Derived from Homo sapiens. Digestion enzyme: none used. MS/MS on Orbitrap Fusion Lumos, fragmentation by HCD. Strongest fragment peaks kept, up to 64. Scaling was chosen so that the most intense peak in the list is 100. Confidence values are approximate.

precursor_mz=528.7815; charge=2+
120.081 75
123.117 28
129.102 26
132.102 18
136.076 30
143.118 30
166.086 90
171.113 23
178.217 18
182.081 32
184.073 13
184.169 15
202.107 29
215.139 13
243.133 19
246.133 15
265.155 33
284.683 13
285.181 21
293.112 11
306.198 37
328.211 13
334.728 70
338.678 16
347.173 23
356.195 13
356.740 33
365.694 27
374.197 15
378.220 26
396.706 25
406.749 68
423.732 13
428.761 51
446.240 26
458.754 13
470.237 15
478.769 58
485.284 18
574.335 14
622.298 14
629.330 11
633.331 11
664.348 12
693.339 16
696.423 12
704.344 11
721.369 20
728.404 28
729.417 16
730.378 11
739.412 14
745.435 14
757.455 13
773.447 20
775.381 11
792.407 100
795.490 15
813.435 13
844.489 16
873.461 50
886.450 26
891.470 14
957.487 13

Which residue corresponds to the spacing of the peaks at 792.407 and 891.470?
The distance between the peaks is 99.063, which fits the residue mass of valine (V), 99.068.

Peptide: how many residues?
Residue count: 9.

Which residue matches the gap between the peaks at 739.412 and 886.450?
The spacing comes out at 147.038. That corresponds to methionine (M) with oxidation, residue mass 147.035.

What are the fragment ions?
y1 +F = 166.086, y2 +V = 265.155, y6 = 739.412, y7 +M[Oxidation] = 886.450, y8 +A = 957.487, b2 +VA = 171.113, b4 +M[Oxidation]K = 446.240, b6 +FA = 664.348, b7 +Q = 792.407, b7++ = 396.706, b8 +V = 891.470, b7-CH4SO = 728.404, b7-NH3 = 775.381, b8-H2O = 873.461, a2 = 143.118, int AM[Oxidation]K = 347.173, F immonium = 120.081

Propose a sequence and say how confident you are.
VAM[Oxidation]KFAQVF
Estimated confidence: 0.99
Runners-up: -

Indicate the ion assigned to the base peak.
mz=792.407; ion=b7; description=the first 7 residues (VAMKFAQ), charge 1+

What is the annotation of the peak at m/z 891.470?
m/z: 891.470 | Ion: b8 | Description: the first 8 residues (VAMKFAQV), charge 1+